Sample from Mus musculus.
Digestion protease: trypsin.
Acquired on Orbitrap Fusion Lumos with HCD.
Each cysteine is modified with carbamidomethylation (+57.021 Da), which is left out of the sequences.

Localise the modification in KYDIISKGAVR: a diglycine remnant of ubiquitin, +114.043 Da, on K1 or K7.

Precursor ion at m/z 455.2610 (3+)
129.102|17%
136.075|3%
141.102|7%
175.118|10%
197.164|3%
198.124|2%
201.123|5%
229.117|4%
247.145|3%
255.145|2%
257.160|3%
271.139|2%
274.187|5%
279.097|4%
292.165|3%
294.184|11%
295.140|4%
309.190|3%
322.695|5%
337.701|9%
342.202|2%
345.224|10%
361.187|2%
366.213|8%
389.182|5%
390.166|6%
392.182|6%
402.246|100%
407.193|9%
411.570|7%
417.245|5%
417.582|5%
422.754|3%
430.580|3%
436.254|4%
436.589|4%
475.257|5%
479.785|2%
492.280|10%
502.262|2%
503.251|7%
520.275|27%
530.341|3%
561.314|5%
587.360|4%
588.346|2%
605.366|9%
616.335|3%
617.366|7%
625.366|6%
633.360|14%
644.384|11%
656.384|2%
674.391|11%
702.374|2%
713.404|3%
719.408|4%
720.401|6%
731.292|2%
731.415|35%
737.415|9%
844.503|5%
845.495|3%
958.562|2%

K7 is the site: KYDIISK[GG]GAVR. What is seen for b4 at 520.275, b5 at 633.360 and y6 at 731.415 fits K7 and does not fit K1.

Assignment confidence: almost certain, 99%
Explained peaks: y4 (402.25); y6 (731.42); b4 (520.28); b5 (633.36); y5 (644.38); y3 (345.22); y1 (175.12); a4 (492.28); b3 (407.19); a5 (605.37); y6²⁺ (366.21); b4-NH3 (503.25); YDI internal (392.18); b3-NH3 (390.17); y7 (844.50); IS internal (201.12); y5²⁺ (322.70); y2 (274.19); b3-H2O (389.18); DI internal (229.12); YD internal (279.10); b5-NH3 (616.34); y2-NH3 (257.16); y6-H2O (713.40); immonium Y (136.08); b2 (292.17); y7²⁺ (422.75); DII internal (342.20); b4-H2O (502.26)